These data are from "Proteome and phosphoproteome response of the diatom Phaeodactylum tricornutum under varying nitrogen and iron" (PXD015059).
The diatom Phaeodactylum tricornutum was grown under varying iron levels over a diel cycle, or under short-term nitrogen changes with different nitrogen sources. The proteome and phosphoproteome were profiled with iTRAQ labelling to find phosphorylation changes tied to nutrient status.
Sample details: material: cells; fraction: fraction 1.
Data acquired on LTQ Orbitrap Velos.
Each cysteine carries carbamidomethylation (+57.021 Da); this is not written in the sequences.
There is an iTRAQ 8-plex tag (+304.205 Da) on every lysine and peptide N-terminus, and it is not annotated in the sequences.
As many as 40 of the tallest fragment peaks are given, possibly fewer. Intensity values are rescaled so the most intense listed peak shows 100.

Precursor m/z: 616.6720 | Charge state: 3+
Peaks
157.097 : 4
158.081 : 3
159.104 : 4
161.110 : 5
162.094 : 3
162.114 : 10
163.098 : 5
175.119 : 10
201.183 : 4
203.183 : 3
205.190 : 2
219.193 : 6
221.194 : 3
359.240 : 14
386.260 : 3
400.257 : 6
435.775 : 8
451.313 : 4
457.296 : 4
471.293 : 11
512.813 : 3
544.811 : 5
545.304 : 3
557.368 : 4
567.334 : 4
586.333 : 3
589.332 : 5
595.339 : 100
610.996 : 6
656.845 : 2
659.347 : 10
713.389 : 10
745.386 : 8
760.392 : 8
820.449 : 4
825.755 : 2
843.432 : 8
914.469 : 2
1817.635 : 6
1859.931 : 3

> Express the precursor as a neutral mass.
Neutral mass: 1846.994 Da; formula: (m/z − 1.00728) × 3.

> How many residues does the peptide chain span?
Number of residues: 14.

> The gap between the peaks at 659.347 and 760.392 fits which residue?
The separation is 101.045, consistent with threonine (T) at residue mass 101.048.

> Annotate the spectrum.
175.119 y1+ | 359.240 y3+ | 400.257 b4++ | 435.775 b5++ | 471.293 b6++ | 544.811 b7++ | 545.304 y5+ | 557.368 b2-NH3+ | 586.333 b8-H2O++ | 595.339 b8++ | 610.996 p-NH3+++ | 659.347 y6+ | 745.386 b11++ | 760.392 y7+ | 843.432 y8-CH4SO+ | 914.469 y9-CH4SO+

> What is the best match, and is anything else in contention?
RIPQAAM[Oxidation]TNADLAR - near certain

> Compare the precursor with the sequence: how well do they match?
That is an error of -2.6 ppm, since the calculated m/z is 616.6736.

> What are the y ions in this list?
y1, y3, y5, y6 and y7.